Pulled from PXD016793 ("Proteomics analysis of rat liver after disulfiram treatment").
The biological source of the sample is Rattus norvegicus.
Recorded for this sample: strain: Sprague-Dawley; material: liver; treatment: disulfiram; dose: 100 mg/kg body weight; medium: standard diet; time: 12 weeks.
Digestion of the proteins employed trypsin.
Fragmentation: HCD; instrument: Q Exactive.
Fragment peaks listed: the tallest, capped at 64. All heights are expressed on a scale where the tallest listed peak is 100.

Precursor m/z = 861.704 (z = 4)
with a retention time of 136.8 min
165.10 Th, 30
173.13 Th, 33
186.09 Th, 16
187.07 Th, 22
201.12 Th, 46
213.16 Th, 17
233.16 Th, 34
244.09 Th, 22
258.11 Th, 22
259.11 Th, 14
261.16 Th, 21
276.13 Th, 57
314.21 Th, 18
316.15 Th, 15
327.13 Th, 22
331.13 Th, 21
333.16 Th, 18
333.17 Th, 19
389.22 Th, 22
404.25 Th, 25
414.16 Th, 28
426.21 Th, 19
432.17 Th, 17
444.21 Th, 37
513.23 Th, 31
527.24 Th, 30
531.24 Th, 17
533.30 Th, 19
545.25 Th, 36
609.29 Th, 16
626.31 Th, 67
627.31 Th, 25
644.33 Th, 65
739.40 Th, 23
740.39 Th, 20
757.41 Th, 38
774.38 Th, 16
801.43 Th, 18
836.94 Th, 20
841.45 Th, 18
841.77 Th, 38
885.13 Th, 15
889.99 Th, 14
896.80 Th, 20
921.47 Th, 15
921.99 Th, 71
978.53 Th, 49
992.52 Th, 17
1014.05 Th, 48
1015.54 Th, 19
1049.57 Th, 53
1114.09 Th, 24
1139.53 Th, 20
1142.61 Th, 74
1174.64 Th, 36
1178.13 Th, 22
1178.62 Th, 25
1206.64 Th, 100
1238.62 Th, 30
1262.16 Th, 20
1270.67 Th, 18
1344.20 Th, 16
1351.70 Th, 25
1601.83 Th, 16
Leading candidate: LSDQTVLFQGAGEAALGIAHLIVM(+15.99)AMEKEGLSK 0.95
Mods: oxidation on M24 | Elemental formula: C151H251N39O48S2 | Calculated monoisotopic mass: 3442.7840 Da | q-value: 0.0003 | Source protein: NADP-dependent malic enzyme (Me1, P13697) | Organism: Rattus norvegicus
Marked peaks: 173.13: a2, 186.09: internal QG, 187.07: internal GE, 201.12: b2, 213.16: internal VL, 233.16: internal LF-CO, 244.09: internal DQ, 258.11: internal AGE, 261.16: internal LF, 276.13: internal FQ, 314.21: internal TVL, 316.15: b3, 331.13: internal SDQ, 333.16: internal FQG, 389.22: internal LFQ, 404.25: y4, 432.17: internal SDQT, 444.21: b4, 527.24: b5-H2O, 533.30: y5, 545.25: b5, 626.31: b6-H2O, 627.31: b6-NH3, 644.33: b6, 739.40: b7-H2O, 740.39: b7-NH3, 757.41: b7, 801.43: y14^2, 836.94: y15^2, 889.99: y17-CH4SO^2, 921.47: y8, 921.99: y17^2, 978.53: y18^2, 992.52: y9, 1014.05: y19^2, 1049.57: y20^2, 1114.09: y21^2, 1139.53: y10, 1142.61: y22^2, 1174.64: y24-CH4SO^2, 1178.13: y23^2, 1206.64: y24^2, 1238.62: y11, 1262.16: b25^2, 1270.67: y25^2, 1344.20: y26^2, 1351.70: y12, 1601.83: b16